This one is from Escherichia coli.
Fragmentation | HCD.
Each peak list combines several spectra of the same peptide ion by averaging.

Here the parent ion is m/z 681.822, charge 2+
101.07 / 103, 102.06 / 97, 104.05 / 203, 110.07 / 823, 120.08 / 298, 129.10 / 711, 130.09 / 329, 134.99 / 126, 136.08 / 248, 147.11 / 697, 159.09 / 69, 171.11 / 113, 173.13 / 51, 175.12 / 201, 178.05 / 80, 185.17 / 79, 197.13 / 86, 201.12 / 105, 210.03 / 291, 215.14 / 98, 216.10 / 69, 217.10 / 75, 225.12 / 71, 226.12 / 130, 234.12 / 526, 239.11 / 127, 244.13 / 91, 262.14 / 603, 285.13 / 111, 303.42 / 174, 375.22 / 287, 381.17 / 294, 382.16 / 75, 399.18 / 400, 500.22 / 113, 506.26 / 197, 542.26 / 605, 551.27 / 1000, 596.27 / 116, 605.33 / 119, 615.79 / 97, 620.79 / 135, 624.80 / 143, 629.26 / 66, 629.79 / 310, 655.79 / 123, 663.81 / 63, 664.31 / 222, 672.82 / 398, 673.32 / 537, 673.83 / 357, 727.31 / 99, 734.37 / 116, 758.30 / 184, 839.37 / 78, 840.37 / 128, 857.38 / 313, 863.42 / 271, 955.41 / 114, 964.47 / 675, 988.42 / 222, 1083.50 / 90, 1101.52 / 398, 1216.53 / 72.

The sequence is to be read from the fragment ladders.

The precursor ion at m/z 681.822 carries charge 2+, so its neutral mass is 1361.629 Da.

The y series is read from the C-terminus and starts from water plus a proton (19.018):
y1 147.11: +128.09 = K
y2 262.14: +115.03 = D
y3 375.22: +113.08 = L/I
y4 506.26: +131.04 = M
y5 605.33: +99.07 = V
y6 734.37: +129.04 = E
y7 863.42: +129.05 = E
y8 964.47: +101.05 = T
From the final y ion to the full peptide (MH+): 398.17 = a gap, left open

The b ladder begins at 1.007 (a proton) and is read from the N-terminus:
b? 399.18: +398.17 = a gap, left open
b? 500.22: +101.04 = T
b? 629.26: +129.04 = E
b? 758.30: +129.04 = E
b? 857.38: +99.08 = V
b? 988.42: +131.04 = M
b? 1216.53: +228.11 = possibly D + L/I, or E + V, or M + P (order not shown)
What is left from the last b ion to MH+ less water: 128.10 = K

Putting the steps together: [398.17]TEEVMLDK. This is not a full sequence. L stands for leucine or isoleucine, which have the same mass.

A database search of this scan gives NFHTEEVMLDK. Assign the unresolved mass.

398.17 = NFH (calculated 398.170)
Total: 1361.629 Da calculated, 1361.629 Da from the precursor.

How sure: high, 99%
Assigned peaks: {"Imm-E": 102.06, "Imm-M": 104.05, "Imm-H": 110.07, "Imm-F": 120.08, "y1-H2O+": 129.10, "y1-NH3+": 130.09, "y1+": 147.11, "a2+": 234.12, "int(HT)": 239.11, "y2-H2O+": 244.13, "y2+": 262.14, "int(FH)": 285.13, "y3+": 375.22, "b3-H2O+": 381.17, "b3-NH3+": 382.16, "b3+": 399.18, "b4+": 500.22, "y4+": 506.26, "y5+": 605.33, "y10-H2O++": 615.79, "y10++": 624.80, "b5+": 629.26, "p-H2O++": 672.82, "p-NH3++": 673.32, "y6+": 734.37, "b6+": 758.30, "b7-H2O+": 839.37, "b7+": 857.38, "y7+": 863.42, "y8+": 964.47, "b8+": 988.42, "b9-H2O+": 1083.50, "b10+": 1216.53}